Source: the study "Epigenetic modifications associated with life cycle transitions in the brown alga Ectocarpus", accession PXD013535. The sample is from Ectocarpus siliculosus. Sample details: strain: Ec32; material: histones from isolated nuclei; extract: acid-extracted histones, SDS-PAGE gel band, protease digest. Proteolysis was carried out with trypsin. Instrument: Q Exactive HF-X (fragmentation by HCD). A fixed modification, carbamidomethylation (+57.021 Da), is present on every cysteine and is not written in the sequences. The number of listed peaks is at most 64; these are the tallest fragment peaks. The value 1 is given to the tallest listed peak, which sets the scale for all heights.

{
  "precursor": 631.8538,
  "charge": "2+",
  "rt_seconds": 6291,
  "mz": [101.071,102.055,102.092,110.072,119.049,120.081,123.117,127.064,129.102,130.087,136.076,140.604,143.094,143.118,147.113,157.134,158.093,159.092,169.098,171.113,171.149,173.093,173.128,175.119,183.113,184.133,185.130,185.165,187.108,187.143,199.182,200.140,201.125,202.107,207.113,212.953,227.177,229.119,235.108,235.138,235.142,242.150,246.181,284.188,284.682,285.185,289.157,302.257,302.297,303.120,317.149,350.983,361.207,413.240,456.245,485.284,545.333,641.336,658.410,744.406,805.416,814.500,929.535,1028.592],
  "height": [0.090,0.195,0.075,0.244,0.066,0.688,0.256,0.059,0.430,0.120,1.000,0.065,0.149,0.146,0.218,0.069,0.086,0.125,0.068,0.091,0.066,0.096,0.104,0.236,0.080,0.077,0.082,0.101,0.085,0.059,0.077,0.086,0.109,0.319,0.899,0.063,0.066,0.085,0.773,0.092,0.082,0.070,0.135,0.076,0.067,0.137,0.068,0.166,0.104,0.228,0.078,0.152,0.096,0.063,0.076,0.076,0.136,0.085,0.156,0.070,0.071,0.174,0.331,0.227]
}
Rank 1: AYVDGVLALDVK
Est. probability: 99%
Alternatives: nothing close
PTMs: none | Calculated mass: 1261.6918 Da | Intensity explained: 44% | Bond coverage: 8 of 11 | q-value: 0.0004
Labelled peaks: 136.076 imm Y; 207.113 a(2); 235.108 b(2); 129.102 y(1)-H2O; 929.535 y(9); 1028.592 y(10); 147.113 y(1); 814.500 y(8); 658.410 y(6); 545.333 y(5); 246.181 y(2); 130.087 y(1)-NH3; 361.207 y(3); 413.240 int(LALD)